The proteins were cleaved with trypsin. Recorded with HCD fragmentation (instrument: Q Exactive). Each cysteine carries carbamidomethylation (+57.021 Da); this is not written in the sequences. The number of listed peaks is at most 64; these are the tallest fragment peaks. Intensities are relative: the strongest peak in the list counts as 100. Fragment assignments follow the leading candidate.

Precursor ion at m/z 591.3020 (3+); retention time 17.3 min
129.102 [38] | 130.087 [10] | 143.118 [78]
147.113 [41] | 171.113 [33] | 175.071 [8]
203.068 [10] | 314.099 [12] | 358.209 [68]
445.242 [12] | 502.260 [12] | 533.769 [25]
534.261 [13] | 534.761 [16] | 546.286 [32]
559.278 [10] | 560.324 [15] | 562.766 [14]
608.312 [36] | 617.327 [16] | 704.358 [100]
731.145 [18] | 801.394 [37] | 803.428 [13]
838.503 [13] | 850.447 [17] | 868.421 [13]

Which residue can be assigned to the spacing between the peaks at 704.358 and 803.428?
The two peaks differ by 99.070; this matches valine (V), residue mass 99.068.

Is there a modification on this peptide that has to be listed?
Yes. The peptide carries the following: a diglycine remnant of ubiquitin on K3.

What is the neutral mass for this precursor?
1770.884 Da, found by subtracting 1.00728 from the m/z and multiplying the difference by 3.

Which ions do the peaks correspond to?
[(147.113, "y1"), (358.209, "y3"), (445.242, "y4"), (546.286, "y5"), (617.327, "y6"), (704.358, "y7"), (803.428, "y8"), (801.394, "y15^2"), (171.113, "b2"), (868.421, "b8"), (129.102, "y1-18"), (130.087, "y1-17"), (559.278, "y12-18^2"), (143.118, "a2"), (175.071, "int. SS")]

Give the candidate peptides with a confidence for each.
AVK(gg)SHSSGTVSATSPNK [0.99]